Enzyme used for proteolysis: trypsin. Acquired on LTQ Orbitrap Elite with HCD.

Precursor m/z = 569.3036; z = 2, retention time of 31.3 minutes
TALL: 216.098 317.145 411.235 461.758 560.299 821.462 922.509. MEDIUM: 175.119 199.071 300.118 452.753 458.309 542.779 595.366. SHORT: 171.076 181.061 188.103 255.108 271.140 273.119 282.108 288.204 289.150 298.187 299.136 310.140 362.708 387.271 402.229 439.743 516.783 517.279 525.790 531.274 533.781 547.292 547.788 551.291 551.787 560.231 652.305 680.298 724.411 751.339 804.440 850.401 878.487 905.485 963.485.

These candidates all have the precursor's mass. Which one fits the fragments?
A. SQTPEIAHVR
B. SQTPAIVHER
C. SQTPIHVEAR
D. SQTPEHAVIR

Option D. Matches among the b and y ions: 13 for A, 11 for B, 11 for C and 19 for D.

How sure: 0.99
Assigned peaks:
* 821.462 = y(7)
* 216.098 = b(2)
* 411.235 = y(7)++
* 560.299 = prec-H2O++
* 461.758 = y(8)++
* 922.509 = y(8)
* 317.145 = b(3)
* 452.753 = y(8)-H2O++
* 595.366 = y(5)
* 458.309 = y(4)
* 175.119 = y(1)
* 199.071 = b(2)-NH3
* 300.118 = b(3)-NH3
* 724.411 = y(6)
* 963.485 = b(9)
* 387.271 = y(3)
* 299.136 = b(3)-H2O
* 188.103 = a(2)
* 289.150 = a(3)
* 517.279 = y(9)-NH3++
* 288.204 = y(2)
* 298.187 = y(5)++
* 751.339 = b(7)
* 850.401 = b(8)
* 680.298 = b(6)
* 525.790 = y(9)++
* 402.229 = y(7)-H2O++
* 804.440 = y(7)-NH3
* 362.708 = y(6)++
* 516.783 = y(9)-H2O++
* 652.305 = a(6)
* 905.485 = y(8)-NH3